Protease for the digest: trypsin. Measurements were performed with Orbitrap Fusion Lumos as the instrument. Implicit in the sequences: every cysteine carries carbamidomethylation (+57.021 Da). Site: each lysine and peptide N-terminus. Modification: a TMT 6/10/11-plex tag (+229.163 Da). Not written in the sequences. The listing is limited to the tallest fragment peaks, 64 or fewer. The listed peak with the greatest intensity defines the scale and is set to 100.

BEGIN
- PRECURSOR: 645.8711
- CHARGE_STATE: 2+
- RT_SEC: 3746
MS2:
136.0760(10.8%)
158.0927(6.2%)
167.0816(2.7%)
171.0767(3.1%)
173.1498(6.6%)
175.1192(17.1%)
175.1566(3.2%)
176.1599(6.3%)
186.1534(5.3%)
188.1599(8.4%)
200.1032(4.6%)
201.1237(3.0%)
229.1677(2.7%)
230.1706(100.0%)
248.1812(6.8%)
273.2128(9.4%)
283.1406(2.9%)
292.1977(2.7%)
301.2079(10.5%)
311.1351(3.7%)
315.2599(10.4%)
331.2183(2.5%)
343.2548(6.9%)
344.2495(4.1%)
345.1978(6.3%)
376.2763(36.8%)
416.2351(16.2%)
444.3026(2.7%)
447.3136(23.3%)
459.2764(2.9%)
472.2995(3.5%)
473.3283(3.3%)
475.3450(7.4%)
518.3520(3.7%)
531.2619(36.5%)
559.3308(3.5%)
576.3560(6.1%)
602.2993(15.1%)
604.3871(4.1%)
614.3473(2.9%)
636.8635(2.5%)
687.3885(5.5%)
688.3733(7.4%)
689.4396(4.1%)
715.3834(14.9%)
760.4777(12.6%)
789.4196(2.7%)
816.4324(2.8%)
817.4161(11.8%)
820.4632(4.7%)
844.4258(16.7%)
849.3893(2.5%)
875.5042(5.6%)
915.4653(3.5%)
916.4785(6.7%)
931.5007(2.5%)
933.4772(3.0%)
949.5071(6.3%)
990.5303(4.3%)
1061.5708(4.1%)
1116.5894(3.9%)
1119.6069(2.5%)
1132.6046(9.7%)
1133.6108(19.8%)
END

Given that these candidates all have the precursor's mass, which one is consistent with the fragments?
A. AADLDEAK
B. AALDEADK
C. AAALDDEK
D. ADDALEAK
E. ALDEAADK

It is D, ADDALEAK.

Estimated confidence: confident
Labelled peaks: y1 at 376.2763, y2 at 447.3136, y3 at 576.3560, y4 at 689.4396, y5 at 760.4777, y6 at 875.5042, y7 at 990.5303, b1 at 301.2079, b2 at 416.2351, b3 at 531.2619, b4 at 602.2993, b5 at 715.3834, b6 at 844.4258, b7 at 915.4653, y3-NH3 at 559.3308, a1 at 273.2128, a5 at 687.3885, a6 at 816.4324, precursor-H2O^2+ at 636.8635, whole tag at 230.1706